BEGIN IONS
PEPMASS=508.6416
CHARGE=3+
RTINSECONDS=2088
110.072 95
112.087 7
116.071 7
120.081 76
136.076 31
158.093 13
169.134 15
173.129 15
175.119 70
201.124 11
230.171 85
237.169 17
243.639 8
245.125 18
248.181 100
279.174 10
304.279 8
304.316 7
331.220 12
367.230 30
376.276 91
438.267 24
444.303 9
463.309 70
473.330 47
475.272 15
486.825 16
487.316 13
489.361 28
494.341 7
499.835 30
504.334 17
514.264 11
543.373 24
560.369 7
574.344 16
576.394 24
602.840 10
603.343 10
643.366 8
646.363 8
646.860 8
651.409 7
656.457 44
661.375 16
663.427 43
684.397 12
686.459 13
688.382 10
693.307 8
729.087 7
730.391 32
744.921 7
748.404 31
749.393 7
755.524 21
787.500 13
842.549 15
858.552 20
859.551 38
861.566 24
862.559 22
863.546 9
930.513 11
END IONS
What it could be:
- (tmt)-SASVSSISLSK(tmt) (confidence 99%)
Molecular formula: C60[13C]8H120N14[15N]2O22
Monoisotopic mass: 1522.8972 Da
Precursor mass error: +3.8 ppm
Matched intensity: 29%
Bonds covered: 8 of 10
From protein: Son of sevenless homolog 1 (Drosophila) (Sos1, A6H9Q3)
Species: Rattus norvegicus
Peak labels:
376.276 → y(1) +K(tmt)
463.309 → y(2) +S
576.394 → y(3) +L
663.427 → y(4) +S
863.546 → y(6) +SI
475.272 → b(3) +(tmt)-SAS
574.344 → b(4) +V
661.375 → b(5) +S
748.404 → b(6) +S
643.366 → b(5)-H2O
730.391 → b(6)-H2O
930.513 → b(8)-H2O
230.171 → intact tag

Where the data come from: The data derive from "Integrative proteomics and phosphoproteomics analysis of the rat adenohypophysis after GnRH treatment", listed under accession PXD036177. Origin (species): Rattus norvegicus. The sample: material: adenohypophysis; multiplexed conditions: negative control and GnRH (gonadorelin) treated. Proteolytic enzyme: trypsin. Instrument: Q Exactive HF; fragmentation: HCD.